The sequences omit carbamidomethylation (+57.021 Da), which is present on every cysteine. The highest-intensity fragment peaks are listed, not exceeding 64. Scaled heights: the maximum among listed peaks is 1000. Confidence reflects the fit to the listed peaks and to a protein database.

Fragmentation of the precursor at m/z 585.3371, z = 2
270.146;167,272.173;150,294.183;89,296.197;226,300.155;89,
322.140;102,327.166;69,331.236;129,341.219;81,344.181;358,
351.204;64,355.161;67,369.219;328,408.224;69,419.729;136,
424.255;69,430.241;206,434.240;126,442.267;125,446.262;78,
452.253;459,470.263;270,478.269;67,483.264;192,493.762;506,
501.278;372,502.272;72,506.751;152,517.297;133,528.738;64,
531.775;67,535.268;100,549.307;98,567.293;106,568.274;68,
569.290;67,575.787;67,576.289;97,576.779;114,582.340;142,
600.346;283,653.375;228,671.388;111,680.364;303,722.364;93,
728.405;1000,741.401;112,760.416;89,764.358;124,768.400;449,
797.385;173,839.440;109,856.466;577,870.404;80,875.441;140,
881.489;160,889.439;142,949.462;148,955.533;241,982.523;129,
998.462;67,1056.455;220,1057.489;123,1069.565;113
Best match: LTVQGAVAGTPR
Conf.: 0.99
PTMs: none | Formula: C50H88N16O16 | Share of listed intensity explained: 39% | Bond coverage: 8 of 11 | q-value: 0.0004 | Measured neutral mass: 1168.660 Da | Residues whose order the peaks leave open: L1-T2, G9-T10, P11-R12
What each peak is:
270.146;167 (?),272.173;150 (y2),294.183;89 (?),296.197;226 (b3-H2O),300.155;89 (?),
322.140;102 (?),327.166;69 (int AGTP),331.236;129 (?),341.219;81 (?),344.181;358 (?),
351.204;64 (?),355.161;67 (?),369.219;328 (?),408.224;69 (?),419.729;136 (y9-H2O++),
424.255;69 (b4-H2O),430.241;206 (y4),434.240;126 (?),442.267;125 (b4),446.262;78 (?),
452.253;459 (?),470.263;270 (?),478.269;67 (y10++),483.264;192 (y5-H2O),493.762;506 (?),
501.278;372 (y5),502.272;72 (?),506.751;152 (?),517.297;133 (?),528.738;64 (?),
531.775;67 (?),535.268;100 (?),549.307;98 (?),567.293;106 (?),568.274;68 (?),
569.290;67 (?),575.787;67 (?),576.289;97 (?),576.779;114 (?),582.340;142 (y6-H2O),
600.346;283 (y6),653.375;228 (y7-H2O),671.388;111 (y7),680.364;303 (?),722.364;93 (?),
728.405;1000 (y8),741.401;112 (?),760.416;89 (?),764.358;124 (?),768.400;449 (?),
797.385;173 (?),839.440;109 (y9-NH3),856.466;577 (y9),870.404;80 (?),875.441;140 (?),
881.489;160 (?),889.439;142 (?),949.462;148 (?),955.533;241 (y10),982.523;129 (?),
998.462;67 (?),1056.455;220 (?),1057.489;123 (?),1069.565;113 (?)

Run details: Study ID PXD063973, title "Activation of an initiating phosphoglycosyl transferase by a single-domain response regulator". The sample was taken from Myxococcus xanthus DK 1622. Cells grown exponentially in 1% CTT broth; whole-cell SLS lysis, trypsin digest and DIA, or biotin labelling, streptavidin pull-down and on-bead digest with DDA; nanoLC C18, Orbitrap Exploris 480, HCD. enzyme=trypsin. Mass spectrometer: Orbitrap Exploris 480. Fragmentation method: HCD.